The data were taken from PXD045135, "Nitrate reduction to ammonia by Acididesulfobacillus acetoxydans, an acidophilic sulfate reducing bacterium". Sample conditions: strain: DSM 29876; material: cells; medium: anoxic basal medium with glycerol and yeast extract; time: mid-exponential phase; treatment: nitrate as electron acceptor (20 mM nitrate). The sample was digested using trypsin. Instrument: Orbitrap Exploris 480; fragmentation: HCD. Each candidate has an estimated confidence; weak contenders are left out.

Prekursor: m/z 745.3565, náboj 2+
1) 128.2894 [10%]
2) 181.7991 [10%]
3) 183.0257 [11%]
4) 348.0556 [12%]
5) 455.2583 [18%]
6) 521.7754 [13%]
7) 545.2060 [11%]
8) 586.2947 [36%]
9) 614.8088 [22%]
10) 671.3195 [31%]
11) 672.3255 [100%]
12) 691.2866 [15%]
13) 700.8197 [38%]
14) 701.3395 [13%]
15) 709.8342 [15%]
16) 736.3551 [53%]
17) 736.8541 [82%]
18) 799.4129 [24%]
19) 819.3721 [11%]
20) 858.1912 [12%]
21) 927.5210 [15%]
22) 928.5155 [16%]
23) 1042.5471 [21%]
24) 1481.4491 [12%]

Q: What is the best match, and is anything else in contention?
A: RWQAEKKDEGDGA
Reliability: high
Not ruled out: nothing close

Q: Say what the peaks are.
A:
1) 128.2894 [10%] unassigned
2) 181.7991 [10%] unassigned
3) 183.0257 [11%] unassigned
4) 348.0556 [12%] unassigned
5) 455.2583 [18%] b7-H2O++
6) 521.7754 [13%] b8++
7) 545.2060 [11%] unassigned
8) 586.2947 [36%] b9++
9) 614.8088 [22%] b10++
10) 671.3195 [31%] b5
11) 672.3255 [100%] b11++
12) 691.2866 [15%] y7
13) 700.8197 [38%] b12++
14) 701.3395 [13%] unassigned
15) 709.8342 [15%] unassigned
16) 736.3551 [53%] prec-H2O++
17) 736.8541 [82%] prec-NH3++
18) 799.4129 [24%] b6
19) 819.3721 [11%] y8
20) 858.1912 [12%] unassigned
21) 927.5210 [15%] b7
22) 928.5155 [16%] unassigned
23) 1042.5471 [21%] b8
24) 1481.4491 [12%] unassigned

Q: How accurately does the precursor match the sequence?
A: The error is +1.8 ppm, given a calculated m/z of 745.3551.